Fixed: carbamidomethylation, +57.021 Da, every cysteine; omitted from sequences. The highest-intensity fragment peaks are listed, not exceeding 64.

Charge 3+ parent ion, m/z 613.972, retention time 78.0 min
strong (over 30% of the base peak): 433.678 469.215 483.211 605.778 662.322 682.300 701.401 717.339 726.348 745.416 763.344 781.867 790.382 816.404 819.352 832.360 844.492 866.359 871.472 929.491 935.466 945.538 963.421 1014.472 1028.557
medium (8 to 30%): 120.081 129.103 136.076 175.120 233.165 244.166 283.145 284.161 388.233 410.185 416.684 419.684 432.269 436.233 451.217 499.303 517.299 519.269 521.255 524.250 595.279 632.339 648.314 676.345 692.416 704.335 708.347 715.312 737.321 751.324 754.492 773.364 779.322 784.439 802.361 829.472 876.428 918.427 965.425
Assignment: LFQQIYANADEDTRR
Estimated probability: 0.99
PTMs: none
Theoretical neutral mass: 1838.8911 Da
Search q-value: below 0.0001
Protein match: SGS domain-containing protein (BN1205_024080, A0A0F7V259)
Measured neutral mass: 1838.894 Da
Ions assigned:
  120.08 Imm-F
  136.08 Imm-Y
  175.12 y1
  233.17 a2
  432.27 y3
  524.25 y9++
  605.78 y10++
  662.32 y11++
  676.35 y5
  717.34 y12-H2O++
  726.35 y12++
  773.36 y6-H2O
  781.87 y13-NH3++
  790.38 y13++

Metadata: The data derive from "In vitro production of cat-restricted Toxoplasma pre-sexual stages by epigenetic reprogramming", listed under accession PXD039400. The study covers Homo sapiens and Toxoplasma gondii RH. The enzyme used for digestion was trypsin. Run on Q Exactive HF.